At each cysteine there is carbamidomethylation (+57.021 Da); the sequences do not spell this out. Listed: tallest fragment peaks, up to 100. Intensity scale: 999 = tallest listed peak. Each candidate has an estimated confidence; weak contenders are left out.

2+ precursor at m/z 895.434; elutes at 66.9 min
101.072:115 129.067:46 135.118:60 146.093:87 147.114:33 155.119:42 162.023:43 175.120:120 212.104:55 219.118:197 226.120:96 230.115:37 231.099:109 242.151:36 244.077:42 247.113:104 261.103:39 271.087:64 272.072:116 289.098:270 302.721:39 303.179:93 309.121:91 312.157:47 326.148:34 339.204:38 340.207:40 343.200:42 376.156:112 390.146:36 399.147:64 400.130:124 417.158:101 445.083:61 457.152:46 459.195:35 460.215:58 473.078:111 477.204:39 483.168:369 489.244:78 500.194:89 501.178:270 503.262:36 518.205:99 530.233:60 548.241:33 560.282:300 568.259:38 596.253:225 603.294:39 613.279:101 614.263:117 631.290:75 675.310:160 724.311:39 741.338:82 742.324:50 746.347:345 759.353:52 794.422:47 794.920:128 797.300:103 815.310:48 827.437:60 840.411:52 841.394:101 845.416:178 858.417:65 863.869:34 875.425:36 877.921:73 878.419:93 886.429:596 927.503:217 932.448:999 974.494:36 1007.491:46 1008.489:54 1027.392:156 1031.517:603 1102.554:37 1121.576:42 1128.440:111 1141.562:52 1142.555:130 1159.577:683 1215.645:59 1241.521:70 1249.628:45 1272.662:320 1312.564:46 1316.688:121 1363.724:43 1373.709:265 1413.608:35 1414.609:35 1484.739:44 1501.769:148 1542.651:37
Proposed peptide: QCQTLQVSVADAEQRG
Assignment confidence: near certain
PTMs: only the fixed ones
Molecular formula: C71H120N24O28S
Share of listed intensity explained: 62%
Bond coverage: 11 of 15
From protein: Keratin, type II cytoskeletal 4 (KRT4, P19013)
Precursor neutral mass: 1788.853 Da
Fragment assignments:
| m/z | ion |
|---|---|
| 489.244 | y4 |
| 560.282 | y5 |
| 675.310 | y6 |
| 746.347 | y7 |
| 845.416 | y8 |
| 932.448 | y9 |
| 1031.517 | y10 |
| 1159.577 | y11 |
| 1272.662 | y12 |
| 1373.709 | y13 |
| 1501.769 | y14 |
| 289.098 | b2 |
| 417.158 | b3 |
| 518.205 | b4 |
| 631.290 | b5 |
| 759.353 | b6 |
| 858.417 | b7 |
| 1141.562 | y11-H2O |
| 1142.555 | y11-NH3 |
| 1484.739 | y14-NH3 |
| 271.087 | b2-H2O |
| 272.072 | b2-NH3 |
| 399.147 | b3-H2O |
| 400.130 | b3-NH3 |
| 500.194 | b4-H2O |
| 501.178 | b4-NH3 |
| 613.279 | b5-H2O |
| 614.263 | b5-NH3 |
| 741.338 | b6-H2O |
| 742.324 | b6-NH3 |
| 840.411 | b7-H2O |
| 841.394 | b7-NH3 |
| 101.072 | a1 |
| 261.103 | a2 |
| 603.294 | a5 |
| 886.429 | parent-H2O++ |
| 212.104 | int. QT-H2O |
| 230.115 | int. QT |
| 242.151 | int. LQ |
| 343.200 | int. QTL |
| 390.146 | int. CQT |

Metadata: The biological source of the sample is Homo sapiens. Experimental condition: material: saliva; clinical group: healthy. These are HCD spectra.